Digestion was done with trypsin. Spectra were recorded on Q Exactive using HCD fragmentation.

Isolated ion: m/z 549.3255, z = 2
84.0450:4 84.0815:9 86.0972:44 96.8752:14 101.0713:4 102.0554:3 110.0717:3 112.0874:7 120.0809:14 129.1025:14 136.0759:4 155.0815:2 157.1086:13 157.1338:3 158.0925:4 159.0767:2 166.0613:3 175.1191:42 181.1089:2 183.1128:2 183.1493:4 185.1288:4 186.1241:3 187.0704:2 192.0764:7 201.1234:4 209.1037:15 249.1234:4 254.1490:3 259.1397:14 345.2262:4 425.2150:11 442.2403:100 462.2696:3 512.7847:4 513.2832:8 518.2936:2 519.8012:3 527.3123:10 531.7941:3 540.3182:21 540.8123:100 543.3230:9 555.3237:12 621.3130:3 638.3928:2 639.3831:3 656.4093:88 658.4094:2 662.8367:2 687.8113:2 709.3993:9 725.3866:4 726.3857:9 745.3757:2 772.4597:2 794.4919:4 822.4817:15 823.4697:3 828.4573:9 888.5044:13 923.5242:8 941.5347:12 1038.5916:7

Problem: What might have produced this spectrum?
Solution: RLGDLPGLTR
Confidence: 0.99
Other possibilities: nothing close

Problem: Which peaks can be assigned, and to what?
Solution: 86.0972: L/I immonium | 112.0874: R-NH3 immonium | 155.0815: internal-PG | 157.1086: y(1)-H2O | 158.0925: y(1)-NH3 | 175.1191: y(1) | 259.1397: y(2)-NH3 | 425.2150: b(4)-NH3 | 442.2403: b(4) | 462.2696: b(9)(2+) | 540.3182: prec-H2O(2+) | 540.8123: prec-NH3(2+) | 543.3230: y(5) | 555.3237: b(5) | 638.3928: y(6)-H2O | 639.3831: y(6)-NH3 | 656.4093: y(6) | 709.3993: b(7) | 794.4919: a(8) | 822.4817: b(8) | 828.4573: y(8) | 923.5242: b(9) | 941.5347: y(9)

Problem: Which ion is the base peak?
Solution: m/z: 540.8123 | Ion: prec-NH3(2+) | Description: the whole peptide after loss of ammonia